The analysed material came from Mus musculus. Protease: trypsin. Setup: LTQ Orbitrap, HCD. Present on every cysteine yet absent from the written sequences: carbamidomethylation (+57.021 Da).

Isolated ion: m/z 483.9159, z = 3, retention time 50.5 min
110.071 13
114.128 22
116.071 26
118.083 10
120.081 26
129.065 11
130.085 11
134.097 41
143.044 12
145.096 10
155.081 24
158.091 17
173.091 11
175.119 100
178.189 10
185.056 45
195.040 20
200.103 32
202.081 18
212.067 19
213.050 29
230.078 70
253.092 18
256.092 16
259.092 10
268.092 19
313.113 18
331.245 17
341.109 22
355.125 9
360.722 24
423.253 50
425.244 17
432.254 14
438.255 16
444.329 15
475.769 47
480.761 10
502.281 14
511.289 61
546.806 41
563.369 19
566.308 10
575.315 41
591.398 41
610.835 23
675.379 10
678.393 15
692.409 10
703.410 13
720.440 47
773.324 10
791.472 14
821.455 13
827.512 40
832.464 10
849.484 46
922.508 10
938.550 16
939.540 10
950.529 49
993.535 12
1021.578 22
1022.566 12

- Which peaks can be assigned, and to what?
  175.119 (y1), 230.078 (b2), 511.289 (y8²⁺), 950.529 (y7), 720.440 (y5), 475.769 (y7²⁺), 849.484 (y6), 591.398 (y4), 575.315 (y10²⁺), 546.806 (y9²⁺), 200.103 (int. AGA), 213.050 (b2-NH3), 120.081 (imm. F), 360.722 (y5²⁺), 155.081 (int. AT-H2O), 610.835 (y11²⁺), 341.109 (b4-NH3), 212.067 (b2-H2O), 202.081 (a2), 331.245 (y2), 425.244 (y6²⁺), 158.091 (y1-NH3), 444.329 (y3), 502.281 (y8-H2O²⁺), 703.410 (y5-NH3), 173.091 (int. AT), 129.065 (int. AG), 832.464 (y6-NH3), 566.308 (y10-H2O²⁺), 145.096 (int. AT-CO), 259.092 (int. EE)

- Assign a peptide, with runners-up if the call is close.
  DNAGAATEEFIK(me2)R (prob. 90%)

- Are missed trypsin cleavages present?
  There are none.

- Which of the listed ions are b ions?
  b2.

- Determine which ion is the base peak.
  m/z 175.119 is due to y1, that is, the last residue (R), charge 1+.